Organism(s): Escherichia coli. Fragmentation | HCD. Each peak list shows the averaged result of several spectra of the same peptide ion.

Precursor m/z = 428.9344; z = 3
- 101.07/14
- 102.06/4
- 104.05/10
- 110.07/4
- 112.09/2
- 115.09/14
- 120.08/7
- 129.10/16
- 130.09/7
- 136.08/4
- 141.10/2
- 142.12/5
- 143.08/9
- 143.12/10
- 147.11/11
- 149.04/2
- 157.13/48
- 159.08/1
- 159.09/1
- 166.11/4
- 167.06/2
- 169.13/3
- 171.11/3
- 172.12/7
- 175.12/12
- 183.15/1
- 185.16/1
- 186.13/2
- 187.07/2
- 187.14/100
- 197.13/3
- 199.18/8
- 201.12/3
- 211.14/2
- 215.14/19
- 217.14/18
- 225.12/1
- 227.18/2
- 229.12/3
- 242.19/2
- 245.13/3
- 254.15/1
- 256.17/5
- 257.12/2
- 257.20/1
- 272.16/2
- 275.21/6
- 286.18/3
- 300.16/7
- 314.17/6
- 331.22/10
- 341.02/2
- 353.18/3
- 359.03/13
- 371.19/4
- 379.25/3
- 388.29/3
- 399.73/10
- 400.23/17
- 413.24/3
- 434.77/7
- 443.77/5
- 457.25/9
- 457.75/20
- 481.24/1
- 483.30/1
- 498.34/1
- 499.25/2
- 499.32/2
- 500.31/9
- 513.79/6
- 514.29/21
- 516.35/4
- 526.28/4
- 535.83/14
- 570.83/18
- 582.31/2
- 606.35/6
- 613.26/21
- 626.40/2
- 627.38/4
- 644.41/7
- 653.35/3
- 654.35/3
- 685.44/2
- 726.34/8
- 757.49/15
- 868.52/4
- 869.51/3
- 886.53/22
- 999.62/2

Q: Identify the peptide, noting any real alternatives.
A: TIALELQQLKK
Confidence: high, 99%

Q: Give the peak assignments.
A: immonium Q (101.07), immonium E (102.06), y1-H2O (129.10), y1-NH3 (130.09), y1 (147.11), a2 (187.14), b2-H2O (197.13), b2 (215.14), y2-H2O (257.20), y2 (275.21), b3 (286.18), int. ALE (314.17), int. ELQ-H2O (353.18), int. ELQ (371.19), y6++ (379.25), y3 (388.29), y7-H2O++ (434.77), y7++ (443.77), int. LQQL (483.30), y4-H2O (498.34), int. ELQQ (499.25), y4-NH3 (499.32), y8++ (500.31), y4 (516.35), y9++ (535.83), y5-NH3 (627.38), y5 (644.41), y6 (757.49), y7-H2O (868.52), y7-NH3 (869.51), y7 (886.53), y8 (999.62)

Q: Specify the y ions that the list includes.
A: y1, y2, y3, y4, y5, y6, y7, y8 and y9.